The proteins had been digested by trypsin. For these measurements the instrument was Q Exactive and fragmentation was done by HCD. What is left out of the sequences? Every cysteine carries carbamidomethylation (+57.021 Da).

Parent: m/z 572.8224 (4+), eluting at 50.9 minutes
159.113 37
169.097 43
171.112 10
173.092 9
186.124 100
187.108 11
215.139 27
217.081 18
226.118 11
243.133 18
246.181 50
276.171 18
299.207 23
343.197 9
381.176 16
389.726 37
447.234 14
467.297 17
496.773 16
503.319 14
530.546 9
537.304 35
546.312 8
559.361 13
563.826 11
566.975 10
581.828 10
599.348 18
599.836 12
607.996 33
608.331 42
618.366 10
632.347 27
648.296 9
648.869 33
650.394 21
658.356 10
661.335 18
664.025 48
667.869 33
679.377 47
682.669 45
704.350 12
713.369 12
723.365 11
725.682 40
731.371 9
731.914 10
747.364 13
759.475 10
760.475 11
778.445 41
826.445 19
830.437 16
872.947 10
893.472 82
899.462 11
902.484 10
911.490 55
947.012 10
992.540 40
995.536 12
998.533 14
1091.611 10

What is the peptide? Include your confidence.
IGKPAPDFKATAVVDGAFKEVK
Assignment confidence: almost certain
Not ruled out: none close

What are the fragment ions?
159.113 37 unassigned
169.097 43 internal-PA
171.112 10 b2
173.092 9 internal-AT
186.124 100 internal-GK
187.108 11 unassigned
215.139 27 unassigned
217.081 18 unassigned
226.118 11 unassigned
243.133 18 unassigned
246.181 50 y2
276.171 18 internal-FK
299.207 23 b3
343.197 9 internal-ATAV
381.176 16 internal-PAPD
389.726 37 y7 2+
447.234 14 unassigned
467.297 17 b5
496.773 16 y9 2+
503.319 14 y4
530.546 9 unassigned
537.304 35 y15 3+
546.312 8 y10 2+
559.361 13 unassigned
563.826 11 unassigned
566.975 10 unassigned
581.828 10 y11 2+
599.348 18 unassigned
599.836 12 unassigned
607.996 33 y17 3+
608.331 42 y17 3+ M+1
618.366 10 unassigned
632.347 27 y12 2+
648.296 9 unassigned
648.869 33 b13 2+
650.394 21 unassigned
658.356 10 unassigned
661.335 18 unassigned
664.025 48 y19 3+
667.869 33 y13 2+
679.377 47 b7
682.669 45 unassigned
704.350 12 unassigned
713.369 12 unassigned
723.365 11 unassigned
725.682 40 unassigned
731.371 9 unassigned
731.914 10 y14 2+
747.364 13 unassigned
759.475 10 unassigned
760.475 11 unassigned
778.445 41 y7
826.445 19 b8
830.437 16 unassigned
872.947 10 unassigned
893.472 82 y8
899.462 11 unassigned
902.484 10 y17-H2O 2+
911.490 55 y17 2+
947.012 10 y18 2+
992.540 40 y9
995.536 12 y19 2+
998.533 14 unassigned
1091.611 10 y10

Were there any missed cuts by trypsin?
Yes, 2; the enzyme did not cut after K9 and K19.

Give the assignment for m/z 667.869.
m/z: 667.869 | Ion: y13 2+ | Description: the last 13 residues (ATAVVDGAFKEVK), charge 2+

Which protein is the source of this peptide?
Peroxiredoxin-2 (PRDX2, P32119), residues 8 to 29.

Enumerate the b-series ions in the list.
b2, b3, b5, b7, b8 and b13.